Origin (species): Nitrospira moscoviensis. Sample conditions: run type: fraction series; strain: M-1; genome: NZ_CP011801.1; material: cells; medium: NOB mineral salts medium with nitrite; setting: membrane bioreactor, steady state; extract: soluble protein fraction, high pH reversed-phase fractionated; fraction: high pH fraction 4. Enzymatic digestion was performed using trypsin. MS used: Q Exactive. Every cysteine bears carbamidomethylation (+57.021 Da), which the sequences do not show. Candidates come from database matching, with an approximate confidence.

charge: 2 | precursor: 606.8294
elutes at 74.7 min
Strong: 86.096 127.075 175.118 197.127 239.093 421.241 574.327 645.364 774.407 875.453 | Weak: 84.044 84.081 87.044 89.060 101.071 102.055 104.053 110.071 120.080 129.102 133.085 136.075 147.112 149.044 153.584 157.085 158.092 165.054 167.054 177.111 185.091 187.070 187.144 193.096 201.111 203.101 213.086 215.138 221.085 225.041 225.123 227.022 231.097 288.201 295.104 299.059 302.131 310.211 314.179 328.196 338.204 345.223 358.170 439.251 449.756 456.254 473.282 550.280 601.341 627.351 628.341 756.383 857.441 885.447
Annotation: [(175.118, "y1"), (288.201, "y2"), (345.223, "y3"), (473.282, "y4"), (574.327, "y5"), (645.364, "y6"), (774.407, "y7"), (875.453, "y8"), (225.123, "b2"), (338.204, "b3"), (439.251, "b4"), (158.092, "y1-17"), (328.196, "y3-17"), (456.254, "y4-17"), (627.351, "y6-18"), (628.341, "y6-17"), (314.179, "y6-18^2"), (857.441, "y8-18"), (421.241, "b4-18"), (550.280, "b5-18"), (84.044, "a1"), (197.127, "a2"), (310.211, "a3"), (187.144, "internal LT-28"), (203.101, "internal TE-28"), (213.086, "internal TE-18"), (215.138, "internal LT"), (231.097, "internal TE"), (302.131, "internal TEA"), (358.170, "internal ATQG"), (86.096, "L/I immonium"), (101.071, "Q immonium"), (102.055, "E immonium")]
Ranking:
#1 [Gln->pyro-Glu]-QILTEATQGLR: 0.99
Chemical formula: C52H89N15O18
Share of listed intensity explained: 70%
Backbone bonds with an ion: 9 of 10
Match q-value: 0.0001
Source protein: Uncharacterized protein (NITMOv2_4420, A0A0K2GIM0)
Position in protein: 11-21
Taxon: Nitrospira moscoviensis